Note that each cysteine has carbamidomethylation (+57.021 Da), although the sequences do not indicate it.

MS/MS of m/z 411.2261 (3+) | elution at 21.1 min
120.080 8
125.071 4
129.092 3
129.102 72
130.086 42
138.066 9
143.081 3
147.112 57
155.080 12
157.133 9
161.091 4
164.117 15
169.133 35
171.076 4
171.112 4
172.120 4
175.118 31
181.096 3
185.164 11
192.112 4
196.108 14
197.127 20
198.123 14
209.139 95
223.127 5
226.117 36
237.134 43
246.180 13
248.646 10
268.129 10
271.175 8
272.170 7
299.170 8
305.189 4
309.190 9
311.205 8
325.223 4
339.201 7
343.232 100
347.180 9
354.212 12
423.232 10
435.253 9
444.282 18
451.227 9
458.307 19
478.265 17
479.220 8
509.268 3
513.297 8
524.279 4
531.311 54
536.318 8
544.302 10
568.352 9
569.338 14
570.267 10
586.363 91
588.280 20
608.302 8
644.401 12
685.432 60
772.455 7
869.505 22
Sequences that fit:
1) M[Oxidation]SKPGAISTPVK (0.99)
Modified residues: oxidation on M1 | Calculated mass: 1230.6642 Da | Share of listed intensity explained: 44% | Bond coverage: 8 of 11 | Neutral mass: 1230.656 Da
Fragment matches: y1 = 147.112, y2 = 246.180, y3 = 343.232, y3++ = 172.120, y4 = 444.282, y5 = 531.311, y6 = 644.401, y8 = 772.455, y9 = 869.505, y9++ = 435.253, b6 = 588.280, y1-H2O = 129.102, y1-NH3 = 130.086, y3-H2O = 325.223, y5-H2O = 513.297, b2-CH4SO = 171.076, b3-CH4SO = 299.170, b6-CH4SO = 524.279, b6-H2O = 570.267, int(PGA) = 226.117, int(PGAI) = 339.201, int(KPGA) = 354.212

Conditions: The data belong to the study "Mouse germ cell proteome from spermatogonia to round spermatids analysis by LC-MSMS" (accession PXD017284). The material is from Mus musculus. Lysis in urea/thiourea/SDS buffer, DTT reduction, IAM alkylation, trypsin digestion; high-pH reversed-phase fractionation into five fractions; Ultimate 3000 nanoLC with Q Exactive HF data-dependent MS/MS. Peptides were generated by digestion with trypsin. Measured on Q Exactive HF (HCD).